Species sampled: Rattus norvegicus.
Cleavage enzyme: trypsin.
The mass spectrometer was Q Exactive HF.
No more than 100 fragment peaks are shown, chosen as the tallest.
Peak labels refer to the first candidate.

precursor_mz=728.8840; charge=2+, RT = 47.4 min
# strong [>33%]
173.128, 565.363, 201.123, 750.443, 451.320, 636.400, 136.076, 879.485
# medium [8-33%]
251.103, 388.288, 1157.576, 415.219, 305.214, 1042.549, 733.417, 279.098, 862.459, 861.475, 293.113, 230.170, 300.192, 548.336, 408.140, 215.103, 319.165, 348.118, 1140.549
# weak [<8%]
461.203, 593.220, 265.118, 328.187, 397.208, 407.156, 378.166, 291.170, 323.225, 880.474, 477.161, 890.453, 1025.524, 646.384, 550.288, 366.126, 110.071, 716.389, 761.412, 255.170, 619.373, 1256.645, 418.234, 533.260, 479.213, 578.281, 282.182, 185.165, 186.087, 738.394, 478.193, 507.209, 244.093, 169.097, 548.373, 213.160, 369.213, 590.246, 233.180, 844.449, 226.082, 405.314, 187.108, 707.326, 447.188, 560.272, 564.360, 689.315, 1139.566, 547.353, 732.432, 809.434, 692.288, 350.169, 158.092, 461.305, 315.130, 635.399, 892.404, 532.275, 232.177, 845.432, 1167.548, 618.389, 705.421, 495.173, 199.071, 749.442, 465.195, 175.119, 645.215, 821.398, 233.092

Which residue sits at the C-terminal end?
That is lysine (K).

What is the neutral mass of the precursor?
The m/z less the proton mass (1.00728), all multiplied by 2, is 1455.753 Da.

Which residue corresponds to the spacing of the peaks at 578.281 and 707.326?
The gap comes to 129.045. The residue that fits is glutamate (E), residue mass 129.043.

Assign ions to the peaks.
451.320 is y1, 565.363 is y2, 636.400 is y3, 750.443 is y4, 879.485 is y5, 1042.549 is y6, 1157.576 is y7, 1256.645 is y8, 201.123 is b2, 300.192 is b3, 415.219 is b4, 578.281 is b5, 707.326 is b6, 892.404 is b8, 547.353 is y2-H2O, 548.336 is y2-NH3, 618.389 is y3-H2O, 619.373 is y3-NH3, 732.432 is y4-H2O, 733.417 is y4-NH3, 861.475 is y5-H2O, 862.459 is y5-NH3, 1025.524 is y6-NH3, 1139.566 is y7-H2O, 1140.549 is y7-NH3, 282.182 is b3-H2O, 397.208 is b4-H2O, 560.272 is b5-H2O, 689.315 is b6-H2O, 173.128 is a2, 550.288 is a5, 158.092 is internal NA-CO, 185.165 is internal LV-CO, 186.087 is internal NA, 187.108 is internal VD-CO, 213.160 is internal LV, 215.103 is internal VD, 226.082 is internal EN-H2O, 244.093 is internal EN, 251.103 is internal DY-CO, 265.118 is internal YE-CO, 279.098 is internal DY, 293.113 is internal YE, 315.130 is internal ENA, 328.187 is internal LVD, 378.166 is internal VDY, 407.156 is internal YEN, 408.140 is internal DYE, 478.193 is internal YENA, 507.209 is internal VDYE, 136.076 is immonium Y, 305.214 is tag ion

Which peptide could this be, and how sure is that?
SLVDYENANK[+304.2071]
Confidence: 99%

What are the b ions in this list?
b2, b3, b4, b5, b6 and b8.